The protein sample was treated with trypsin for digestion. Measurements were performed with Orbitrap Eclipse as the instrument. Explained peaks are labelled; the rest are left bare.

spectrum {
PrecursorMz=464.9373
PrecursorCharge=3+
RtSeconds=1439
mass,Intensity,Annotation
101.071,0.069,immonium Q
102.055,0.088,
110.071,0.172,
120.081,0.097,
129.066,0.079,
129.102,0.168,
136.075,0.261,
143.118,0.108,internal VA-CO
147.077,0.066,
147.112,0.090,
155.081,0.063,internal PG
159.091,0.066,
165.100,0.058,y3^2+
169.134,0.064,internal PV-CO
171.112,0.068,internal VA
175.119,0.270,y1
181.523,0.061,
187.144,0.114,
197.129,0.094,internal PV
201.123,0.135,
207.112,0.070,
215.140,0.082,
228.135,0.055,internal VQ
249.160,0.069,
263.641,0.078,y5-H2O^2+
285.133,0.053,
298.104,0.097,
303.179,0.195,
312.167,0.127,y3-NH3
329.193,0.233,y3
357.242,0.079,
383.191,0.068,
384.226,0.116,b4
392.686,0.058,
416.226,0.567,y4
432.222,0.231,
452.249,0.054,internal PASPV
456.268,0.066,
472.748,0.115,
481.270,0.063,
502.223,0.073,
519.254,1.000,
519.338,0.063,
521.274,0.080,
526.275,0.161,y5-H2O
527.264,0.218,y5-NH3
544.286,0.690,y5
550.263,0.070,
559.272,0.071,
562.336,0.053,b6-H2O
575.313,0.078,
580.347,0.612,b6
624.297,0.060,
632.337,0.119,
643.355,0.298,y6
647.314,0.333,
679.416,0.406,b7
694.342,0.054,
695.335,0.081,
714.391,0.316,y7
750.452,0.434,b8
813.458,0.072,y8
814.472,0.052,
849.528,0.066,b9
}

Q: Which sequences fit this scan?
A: KPASPVVAVQSPGR (prob. 99%)

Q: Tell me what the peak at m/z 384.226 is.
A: The ion at m/z 384.226 is b4, corresponding to the first 4 residues (KPAS), charge 1+.